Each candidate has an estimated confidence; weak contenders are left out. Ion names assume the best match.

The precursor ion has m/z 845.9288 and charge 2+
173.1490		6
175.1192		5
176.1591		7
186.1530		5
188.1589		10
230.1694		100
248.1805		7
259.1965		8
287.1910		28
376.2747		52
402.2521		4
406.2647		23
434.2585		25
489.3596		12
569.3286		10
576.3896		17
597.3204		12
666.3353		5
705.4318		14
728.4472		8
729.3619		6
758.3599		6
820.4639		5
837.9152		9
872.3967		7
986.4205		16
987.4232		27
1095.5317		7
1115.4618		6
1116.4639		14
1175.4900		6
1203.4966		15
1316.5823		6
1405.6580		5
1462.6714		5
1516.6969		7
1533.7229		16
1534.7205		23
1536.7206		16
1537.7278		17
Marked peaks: 376.2747 y_1 +K[+229.1629] | 489.3596 y_2 +I | 576.3896 y_3 +S | 705.4318 y_4 +E | 820.4639 y_5 +D | 287.1910 b_1 +[+229.1629]-G | 434.2585 b_2 +F | 597.3204 b_3 +Y | 986.4205 b_6 +C[+57.0215]ND | 1115.4618 b_7 +E | 259.1965 a_1 | 406.2647 a_2 | 569.3286 a_3 | 230.1694 whole tag
Match: [+229.1629]-GFYC[+57.0215]NDESIK[+229.1629]
Estimated probability: 99%
Competing matches: nothing close
PTMs: a TMT 6/10/11-plex tag on the N-terminus, carbamidomethylation on C4 and a TMT 6/10/11-plex tag on K10
Molecular formula: C69[13C]8H117N15[15N]2O23S
Calculated monoisotopic mass: 1689.8438 Da
Precursor error: -0.4 ppm
Share of listed intensity explained: 57%
Cleavages seen: 8 of 9
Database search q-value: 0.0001

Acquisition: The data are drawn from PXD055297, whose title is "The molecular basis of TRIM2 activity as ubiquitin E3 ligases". The study's record names Homo sapiens and Mus musculus. Recorded for this sample: method: TMT isobaric labelling, high pH reversed-phase fractionation, nanoLC-MS/MS DDA; fraction: fraction 11. Protein cleavage by trypsin. Tandem mass spectra were obtained by HCD.